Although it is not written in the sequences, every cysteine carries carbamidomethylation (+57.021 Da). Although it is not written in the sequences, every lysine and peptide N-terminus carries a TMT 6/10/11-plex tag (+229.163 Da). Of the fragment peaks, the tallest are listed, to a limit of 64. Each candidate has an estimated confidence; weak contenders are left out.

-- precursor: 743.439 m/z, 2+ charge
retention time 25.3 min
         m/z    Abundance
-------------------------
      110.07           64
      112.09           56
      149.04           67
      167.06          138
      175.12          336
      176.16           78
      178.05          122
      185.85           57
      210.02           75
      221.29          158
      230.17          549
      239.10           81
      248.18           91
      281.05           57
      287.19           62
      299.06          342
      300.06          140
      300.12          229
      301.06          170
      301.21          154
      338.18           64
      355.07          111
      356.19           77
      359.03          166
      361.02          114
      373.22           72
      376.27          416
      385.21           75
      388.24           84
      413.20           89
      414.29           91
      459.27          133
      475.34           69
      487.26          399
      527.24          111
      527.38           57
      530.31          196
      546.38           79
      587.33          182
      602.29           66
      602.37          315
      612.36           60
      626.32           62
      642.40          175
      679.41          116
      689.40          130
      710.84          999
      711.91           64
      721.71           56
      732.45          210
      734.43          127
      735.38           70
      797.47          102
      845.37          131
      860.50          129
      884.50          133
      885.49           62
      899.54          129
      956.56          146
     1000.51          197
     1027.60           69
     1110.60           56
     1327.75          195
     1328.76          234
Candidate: GTAAGPLSPEK 99%
Formula: C60[13C]8H114N14[15N]2O20
Calculated mass: 1484.8604 Da
Cleavages seen: 8 of 10
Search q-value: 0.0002
Neutral mass: 1484.863 Da
Stretches of unproven order: P6-L7, P9-E10
Ion assignments:
m/z 230.17: whole tag
m/z 376.27: y1
m/z 602.37: y3
m/z 530.31: b4
m/z 587.33: b5
m/z 956.56: y7
m/z 459.27: b3
m/z 884.50: b8
m/z 689.40: y4
m/z 899.54: y6
m/z 734.43: parent-H2O²⁺
m/z 797.47: b7
m/z 388.24: b2
m/z 1027.60: y8
m/z 287.19: b1
m/z 1110.60: b10
Apparently also in the isolation window: ALLDENDNPTR, 2+, precursor 743.89. Ions: y1 175.12, y3 373.22, b2 414.29, y4 487.26, b3 527.38, y5 602.29, b4 642.40, y7 845.37, b7 1000.51

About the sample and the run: The sample is from Oceanidesulfovibrio marinus. The proteins had been digested by trypsin. The instrument was Q Exactive Plus, and the fragmentation method was HCD.